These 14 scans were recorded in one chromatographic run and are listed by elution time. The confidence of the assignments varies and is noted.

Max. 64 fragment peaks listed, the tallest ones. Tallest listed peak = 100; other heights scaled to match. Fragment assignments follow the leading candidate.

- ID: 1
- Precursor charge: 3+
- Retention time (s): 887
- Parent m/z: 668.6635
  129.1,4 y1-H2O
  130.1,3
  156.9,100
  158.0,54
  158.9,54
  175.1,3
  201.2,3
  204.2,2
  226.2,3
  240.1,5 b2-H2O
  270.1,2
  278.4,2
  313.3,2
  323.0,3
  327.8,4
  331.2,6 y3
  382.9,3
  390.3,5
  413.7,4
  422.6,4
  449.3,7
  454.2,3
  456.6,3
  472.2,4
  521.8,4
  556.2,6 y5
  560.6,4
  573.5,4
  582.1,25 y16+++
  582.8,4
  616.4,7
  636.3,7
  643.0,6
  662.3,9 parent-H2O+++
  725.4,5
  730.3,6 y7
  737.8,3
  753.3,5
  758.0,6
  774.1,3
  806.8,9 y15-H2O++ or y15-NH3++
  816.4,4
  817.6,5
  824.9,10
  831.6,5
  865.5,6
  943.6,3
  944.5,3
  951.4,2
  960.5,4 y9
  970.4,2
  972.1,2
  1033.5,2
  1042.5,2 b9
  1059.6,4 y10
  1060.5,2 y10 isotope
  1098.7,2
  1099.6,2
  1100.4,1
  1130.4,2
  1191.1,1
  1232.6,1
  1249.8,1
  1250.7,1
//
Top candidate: EKDRDEVAVETSSPQPSK with an M+2 precursor
Est. probability: 98%

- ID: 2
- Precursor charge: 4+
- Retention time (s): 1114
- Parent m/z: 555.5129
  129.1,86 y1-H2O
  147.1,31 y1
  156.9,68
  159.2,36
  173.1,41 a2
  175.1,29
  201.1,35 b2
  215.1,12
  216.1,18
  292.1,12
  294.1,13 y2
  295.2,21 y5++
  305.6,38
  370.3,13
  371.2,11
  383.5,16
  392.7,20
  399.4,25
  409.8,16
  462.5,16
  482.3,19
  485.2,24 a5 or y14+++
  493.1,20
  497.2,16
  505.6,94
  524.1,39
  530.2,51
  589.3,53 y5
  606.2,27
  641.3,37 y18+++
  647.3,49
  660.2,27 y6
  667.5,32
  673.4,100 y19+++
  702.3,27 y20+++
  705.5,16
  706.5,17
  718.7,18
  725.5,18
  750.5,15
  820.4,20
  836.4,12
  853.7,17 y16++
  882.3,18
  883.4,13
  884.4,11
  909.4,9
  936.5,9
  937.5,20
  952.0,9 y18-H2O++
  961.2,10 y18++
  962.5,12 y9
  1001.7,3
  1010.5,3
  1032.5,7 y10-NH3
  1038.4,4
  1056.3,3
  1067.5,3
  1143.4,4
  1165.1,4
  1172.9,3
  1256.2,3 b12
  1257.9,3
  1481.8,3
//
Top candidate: LSPSQDHDSSDSSSKAPPTFK with an M+1 precursor
Est. probability: 99%

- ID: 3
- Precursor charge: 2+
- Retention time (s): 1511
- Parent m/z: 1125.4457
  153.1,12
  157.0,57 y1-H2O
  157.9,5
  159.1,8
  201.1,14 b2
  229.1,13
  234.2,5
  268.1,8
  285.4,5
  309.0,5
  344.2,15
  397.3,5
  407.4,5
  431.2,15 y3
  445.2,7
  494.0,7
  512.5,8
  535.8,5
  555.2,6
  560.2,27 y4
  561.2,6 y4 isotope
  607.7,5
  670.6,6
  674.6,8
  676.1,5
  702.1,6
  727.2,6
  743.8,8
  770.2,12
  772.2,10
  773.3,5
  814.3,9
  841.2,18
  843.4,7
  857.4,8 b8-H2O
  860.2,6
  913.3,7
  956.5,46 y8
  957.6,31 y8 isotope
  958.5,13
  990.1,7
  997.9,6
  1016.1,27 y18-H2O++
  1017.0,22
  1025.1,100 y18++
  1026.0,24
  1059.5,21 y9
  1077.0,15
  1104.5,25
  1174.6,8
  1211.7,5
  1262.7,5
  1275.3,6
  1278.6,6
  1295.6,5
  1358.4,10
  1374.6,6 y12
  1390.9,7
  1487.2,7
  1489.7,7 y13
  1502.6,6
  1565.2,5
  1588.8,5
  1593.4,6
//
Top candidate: AEPMDTDDNSNCPGQNEQQR with an M+1 precursor
Est. probability: 90%

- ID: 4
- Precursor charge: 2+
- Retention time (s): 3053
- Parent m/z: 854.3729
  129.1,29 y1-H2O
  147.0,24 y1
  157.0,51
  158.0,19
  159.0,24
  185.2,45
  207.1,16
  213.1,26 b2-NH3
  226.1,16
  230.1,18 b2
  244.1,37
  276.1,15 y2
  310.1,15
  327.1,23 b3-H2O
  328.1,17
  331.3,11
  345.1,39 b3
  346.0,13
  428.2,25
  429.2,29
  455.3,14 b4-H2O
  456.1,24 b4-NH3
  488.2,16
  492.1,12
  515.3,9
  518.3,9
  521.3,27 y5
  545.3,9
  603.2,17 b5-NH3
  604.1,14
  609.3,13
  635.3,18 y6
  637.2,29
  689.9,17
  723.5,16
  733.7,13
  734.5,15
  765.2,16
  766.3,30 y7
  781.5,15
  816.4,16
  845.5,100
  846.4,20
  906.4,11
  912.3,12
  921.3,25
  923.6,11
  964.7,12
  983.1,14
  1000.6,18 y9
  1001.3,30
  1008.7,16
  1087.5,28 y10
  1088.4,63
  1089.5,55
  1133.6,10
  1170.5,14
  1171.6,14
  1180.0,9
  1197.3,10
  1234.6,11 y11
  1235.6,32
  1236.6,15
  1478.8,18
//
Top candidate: QTDQFSFSMNGSTEK with an M+1 precursor
Est. probability: 99%

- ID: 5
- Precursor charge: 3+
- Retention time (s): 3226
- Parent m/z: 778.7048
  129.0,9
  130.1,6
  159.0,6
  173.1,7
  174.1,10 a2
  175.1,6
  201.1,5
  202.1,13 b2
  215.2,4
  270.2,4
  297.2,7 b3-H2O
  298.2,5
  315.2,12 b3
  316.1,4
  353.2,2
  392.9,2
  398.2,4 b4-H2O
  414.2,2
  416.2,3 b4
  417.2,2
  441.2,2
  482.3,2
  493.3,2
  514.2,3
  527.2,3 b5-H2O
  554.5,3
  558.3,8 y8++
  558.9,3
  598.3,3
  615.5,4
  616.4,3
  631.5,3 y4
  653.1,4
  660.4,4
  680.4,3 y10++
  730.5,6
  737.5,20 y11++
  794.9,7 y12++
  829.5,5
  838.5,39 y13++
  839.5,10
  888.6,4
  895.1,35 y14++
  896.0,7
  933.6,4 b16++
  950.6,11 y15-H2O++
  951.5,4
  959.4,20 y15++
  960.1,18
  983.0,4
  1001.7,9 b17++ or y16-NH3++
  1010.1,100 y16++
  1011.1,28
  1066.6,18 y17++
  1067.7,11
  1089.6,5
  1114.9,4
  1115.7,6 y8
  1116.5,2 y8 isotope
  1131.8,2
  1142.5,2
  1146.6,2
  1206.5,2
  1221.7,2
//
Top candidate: NSITEISDNEDELLEYHRR with an M+1 precursor
Est. probability: 99%

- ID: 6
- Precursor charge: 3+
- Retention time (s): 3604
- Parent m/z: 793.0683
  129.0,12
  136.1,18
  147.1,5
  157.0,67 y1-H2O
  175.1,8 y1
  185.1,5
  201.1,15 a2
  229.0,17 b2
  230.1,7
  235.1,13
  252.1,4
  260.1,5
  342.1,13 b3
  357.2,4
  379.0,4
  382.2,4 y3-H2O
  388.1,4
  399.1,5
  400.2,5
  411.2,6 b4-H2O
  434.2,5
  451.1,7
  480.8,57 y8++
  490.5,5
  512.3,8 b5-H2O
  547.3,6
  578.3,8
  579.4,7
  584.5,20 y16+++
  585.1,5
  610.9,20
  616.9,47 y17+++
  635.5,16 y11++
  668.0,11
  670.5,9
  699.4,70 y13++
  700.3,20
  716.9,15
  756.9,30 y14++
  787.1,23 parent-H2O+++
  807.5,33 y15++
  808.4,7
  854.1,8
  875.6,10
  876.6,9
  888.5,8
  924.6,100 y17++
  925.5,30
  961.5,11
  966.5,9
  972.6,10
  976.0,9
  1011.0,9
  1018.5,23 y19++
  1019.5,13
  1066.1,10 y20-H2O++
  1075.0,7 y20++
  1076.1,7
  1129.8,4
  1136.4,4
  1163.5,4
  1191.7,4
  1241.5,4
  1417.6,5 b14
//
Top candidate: DLLSTPHTN(+0.98)GAPPDSGFLRPQR
Est. probability: 90%

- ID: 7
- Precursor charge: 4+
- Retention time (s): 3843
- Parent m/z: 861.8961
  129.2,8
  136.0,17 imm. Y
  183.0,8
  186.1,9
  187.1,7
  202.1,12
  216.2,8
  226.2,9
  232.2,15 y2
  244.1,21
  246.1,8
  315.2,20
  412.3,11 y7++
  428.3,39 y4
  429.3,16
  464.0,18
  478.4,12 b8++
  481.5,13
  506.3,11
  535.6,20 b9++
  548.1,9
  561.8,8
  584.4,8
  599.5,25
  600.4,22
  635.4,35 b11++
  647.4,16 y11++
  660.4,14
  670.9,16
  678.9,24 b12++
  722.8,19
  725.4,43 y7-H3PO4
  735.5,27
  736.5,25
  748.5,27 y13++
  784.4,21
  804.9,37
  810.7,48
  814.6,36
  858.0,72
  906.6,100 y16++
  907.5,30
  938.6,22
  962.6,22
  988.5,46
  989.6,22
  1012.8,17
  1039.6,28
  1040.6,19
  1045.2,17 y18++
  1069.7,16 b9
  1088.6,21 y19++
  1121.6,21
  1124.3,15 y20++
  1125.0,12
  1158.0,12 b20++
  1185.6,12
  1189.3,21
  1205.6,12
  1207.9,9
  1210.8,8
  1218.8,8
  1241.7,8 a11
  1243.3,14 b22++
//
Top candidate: KERPISMINEASNYNMASDYAVHPMS(+79.97)PVGR
Est. probability: 95%

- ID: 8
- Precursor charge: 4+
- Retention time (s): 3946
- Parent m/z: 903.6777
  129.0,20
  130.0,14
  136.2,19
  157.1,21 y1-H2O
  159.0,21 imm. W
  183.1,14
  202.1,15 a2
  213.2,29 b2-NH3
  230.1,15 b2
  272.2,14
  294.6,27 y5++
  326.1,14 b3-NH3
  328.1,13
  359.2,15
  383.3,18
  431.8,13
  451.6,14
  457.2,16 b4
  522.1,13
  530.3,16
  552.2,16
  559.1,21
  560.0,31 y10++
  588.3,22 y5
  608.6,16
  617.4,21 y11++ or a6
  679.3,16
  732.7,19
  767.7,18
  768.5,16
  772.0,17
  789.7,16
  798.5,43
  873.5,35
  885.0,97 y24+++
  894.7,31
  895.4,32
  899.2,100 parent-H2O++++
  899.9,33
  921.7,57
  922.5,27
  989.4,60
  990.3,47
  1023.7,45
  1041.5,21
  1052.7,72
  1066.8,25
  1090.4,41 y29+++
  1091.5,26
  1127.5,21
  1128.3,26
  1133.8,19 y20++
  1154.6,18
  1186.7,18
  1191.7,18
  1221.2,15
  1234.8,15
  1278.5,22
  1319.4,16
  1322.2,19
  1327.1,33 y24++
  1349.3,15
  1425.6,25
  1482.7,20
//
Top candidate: QTLNSTWQGTDLMHNHVLADDDQSSLDSLGRR with an M+1 precursor
Est. probability: 70%
Not ruled out: QTLNSTWQGTDLMHN(+0.98)HVLADDDQSSLDSLGRR, 15%; other, 15%
Either deamidation, or the instrument picked a heavier isotope.

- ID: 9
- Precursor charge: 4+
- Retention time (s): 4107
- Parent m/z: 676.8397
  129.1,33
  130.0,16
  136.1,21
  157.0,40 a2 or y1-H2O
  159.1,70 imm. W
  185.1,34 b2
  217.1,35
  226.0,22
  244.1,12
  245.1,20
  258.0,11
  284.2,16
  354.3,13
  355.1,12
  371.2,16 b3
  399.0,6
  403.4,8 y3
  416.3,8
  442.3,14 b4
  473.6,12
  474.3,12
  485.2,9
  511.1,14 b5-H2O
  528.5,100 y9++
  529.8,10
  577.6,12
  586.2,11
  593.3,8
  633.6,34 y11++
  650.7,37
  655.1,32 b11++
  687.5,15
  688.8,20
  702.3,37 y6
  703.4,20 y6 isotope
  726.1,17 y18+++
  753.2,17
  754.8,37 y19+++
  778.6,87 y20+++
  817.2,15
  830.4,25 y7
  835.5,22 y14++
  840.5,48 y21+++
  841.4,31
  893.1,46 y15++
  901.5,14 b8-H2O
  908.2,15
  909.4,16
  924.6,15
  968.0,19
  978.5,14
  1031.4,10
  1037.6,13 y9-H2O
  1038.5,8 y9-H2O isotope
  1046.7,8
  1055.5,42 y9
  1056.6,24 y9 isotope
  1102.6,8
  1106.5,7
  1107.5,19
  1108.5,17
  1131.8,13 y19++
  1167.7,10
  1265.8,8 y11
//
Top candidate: SPWASDFKDFQEPLPQKGLEVER with an M+1 precursor
Est. probability: 90%

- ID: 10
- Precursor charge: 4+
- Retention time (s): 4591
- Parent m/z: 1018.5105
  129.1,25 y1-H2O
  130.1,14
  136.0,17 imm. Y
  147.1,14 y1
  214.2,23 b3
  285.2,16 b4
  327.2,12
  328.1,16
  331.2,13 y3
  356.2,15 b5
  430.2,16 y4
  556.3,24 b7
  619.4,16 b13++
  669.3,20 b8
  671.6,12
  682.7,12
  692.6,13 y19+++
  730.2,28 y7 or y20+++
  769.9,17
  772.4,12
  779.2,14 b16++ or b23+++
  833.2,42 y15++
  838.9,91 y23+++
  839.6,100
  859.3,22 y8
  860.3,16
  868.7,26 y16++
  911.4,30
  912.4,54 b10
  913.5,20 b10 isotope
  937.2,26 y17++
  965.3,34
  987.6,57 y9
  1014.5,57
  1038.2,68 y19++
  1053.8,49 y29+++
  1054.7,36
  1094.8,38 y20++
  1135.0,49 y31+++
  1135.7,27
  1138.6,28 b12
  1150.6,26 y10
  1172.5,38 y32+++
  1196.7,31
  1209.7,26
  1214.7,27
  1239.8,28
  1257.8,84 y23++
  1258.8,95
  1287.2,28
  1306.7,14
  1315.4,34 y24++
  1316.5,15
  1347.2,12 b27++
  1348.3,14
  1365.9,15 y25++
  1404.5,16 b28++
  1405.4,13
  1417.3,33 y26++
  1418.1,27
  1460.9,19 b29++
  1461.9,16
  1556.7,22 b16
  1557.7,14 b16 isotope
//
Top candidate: GGVAAEALKDPEVCTDPTQLTTHAMGVNIYKEGQDVALK with an M+1 precursor
Est. probability: 98%

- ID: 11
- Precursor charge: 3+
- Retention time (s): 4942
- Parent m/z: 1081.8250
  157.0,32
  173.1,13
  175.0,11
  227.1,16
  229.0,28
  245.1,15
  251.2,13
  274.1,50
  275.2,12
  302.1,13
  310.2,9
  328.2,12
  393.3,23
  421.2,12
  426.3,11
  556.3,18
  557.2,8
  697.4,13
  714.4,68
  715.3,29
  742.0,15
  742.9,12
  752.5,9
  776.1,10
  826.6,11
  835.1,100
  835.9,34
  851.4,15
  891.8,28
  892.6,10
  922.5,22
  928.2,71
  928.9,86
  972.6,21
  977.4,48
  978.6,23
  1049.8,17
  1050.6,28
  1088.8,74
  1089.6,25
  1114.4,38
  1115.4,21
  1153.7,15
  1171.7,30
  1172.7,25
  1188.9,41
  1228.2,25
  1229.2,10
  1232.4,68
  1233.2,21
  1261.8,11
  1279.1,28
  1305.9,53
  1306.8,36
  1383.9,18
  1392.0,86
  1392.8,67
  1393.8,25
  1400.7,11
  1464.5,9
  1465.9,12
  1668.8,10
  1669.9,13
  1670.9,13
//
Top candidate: no confident match

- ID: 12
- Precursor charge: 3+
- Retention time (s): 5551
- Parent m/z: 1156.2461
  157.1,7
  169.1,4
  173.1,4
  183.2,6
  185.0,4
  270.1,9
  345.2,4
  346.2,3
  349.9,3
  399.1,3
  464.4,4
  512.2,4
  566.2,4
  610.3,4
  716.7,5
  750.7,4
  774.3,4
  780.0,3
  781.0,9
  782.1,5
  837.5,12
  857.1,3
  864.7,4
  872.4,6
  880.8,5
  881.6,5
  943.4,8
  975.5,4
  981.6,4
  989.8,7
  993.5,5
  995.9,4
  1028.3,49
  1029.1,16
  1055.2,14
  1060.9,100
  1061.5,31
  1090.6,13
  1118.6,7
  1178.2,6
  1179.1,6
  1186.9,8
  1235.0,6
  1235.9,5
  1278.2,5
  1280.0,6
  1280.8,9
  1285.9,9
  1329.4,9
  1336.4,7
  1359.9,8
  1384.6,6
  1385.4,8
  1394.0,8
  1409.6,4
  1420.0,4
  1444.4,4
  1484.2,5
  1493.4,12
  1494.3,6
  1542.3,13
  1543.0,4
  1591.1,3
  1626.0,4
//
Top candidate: no reliable match

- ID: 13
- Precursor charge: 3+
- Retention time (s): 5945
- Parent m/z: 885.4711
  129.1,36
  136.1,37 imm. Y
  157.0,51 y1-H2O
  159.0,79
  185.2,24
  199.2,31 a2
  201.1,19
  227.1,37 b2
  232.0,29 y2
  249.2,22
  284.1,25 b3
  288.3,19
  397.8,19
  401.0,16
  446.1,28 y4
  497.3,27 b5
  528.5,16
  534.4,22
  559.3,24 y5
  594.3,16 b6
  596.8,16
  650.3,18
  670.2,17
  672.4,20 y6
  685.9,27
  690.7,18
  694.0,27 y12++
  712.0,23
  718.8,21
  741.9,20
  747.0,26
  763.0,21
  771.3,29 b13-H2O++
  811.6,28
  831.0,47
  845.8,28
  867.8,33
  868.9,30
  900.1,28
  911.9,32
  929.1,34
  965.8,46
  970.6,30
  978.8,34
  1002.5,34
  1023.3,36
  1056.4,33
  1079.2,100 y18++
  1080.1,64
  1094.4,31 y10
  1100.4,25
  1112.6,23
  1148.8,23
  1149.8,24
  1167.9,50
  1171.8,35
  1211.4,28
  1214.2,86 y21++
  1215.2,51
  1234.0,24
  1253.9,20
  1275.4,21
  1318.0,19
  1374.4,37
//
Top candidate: LLGNVPFRLQEYESFSTILVDGR with an M+1 precursor
Est. probability: 99%

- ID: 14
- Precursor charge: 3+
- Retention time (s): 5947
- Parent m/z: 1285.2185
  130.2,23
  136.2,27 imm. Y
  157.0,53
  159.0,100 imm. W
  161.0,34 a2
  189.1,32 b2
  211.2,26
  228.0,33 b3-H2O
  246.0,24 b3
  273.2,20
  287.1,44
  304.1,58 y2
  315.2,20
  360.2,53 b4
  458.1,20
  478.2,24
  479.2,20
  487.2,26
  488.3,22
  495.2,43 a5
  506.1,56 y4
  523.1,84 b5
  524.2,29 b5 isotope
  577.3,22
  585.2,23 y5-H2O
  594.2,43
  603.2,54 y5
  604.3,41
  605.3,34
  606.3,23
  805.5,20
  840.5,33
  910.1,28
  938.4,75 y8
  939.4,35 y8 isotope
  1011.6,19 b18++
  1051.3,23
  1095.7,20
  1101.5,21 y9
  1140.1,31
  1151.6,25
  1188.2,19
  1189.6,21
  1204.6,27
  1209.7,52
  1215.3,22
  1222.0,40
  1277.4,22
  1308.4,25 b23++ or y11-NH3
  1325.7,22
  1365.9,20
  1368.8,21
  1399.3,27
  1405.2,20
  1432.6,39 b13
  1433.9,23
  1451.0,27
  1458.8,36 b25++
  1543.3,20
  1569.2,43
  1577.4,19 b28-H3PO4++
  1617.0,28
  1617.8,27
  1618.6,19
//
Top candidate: STGNYVDFYSAARPYSELNYETSHYPAS(+79.97)PDSWV
Est. probability: 85%
Not ruled out: other, 15%

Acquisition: Taxon: Mus musculus. The sample: strain: Swiss; material: brain synaptic membrane fraction; time: postnatal day 15. Proteins were digested with trypsin. The peptide ions were fragmented by HCD; the mass spectrometer was Orbitrap Fusion. Fragment masses are of low resolution, good to about 0.5 m/z.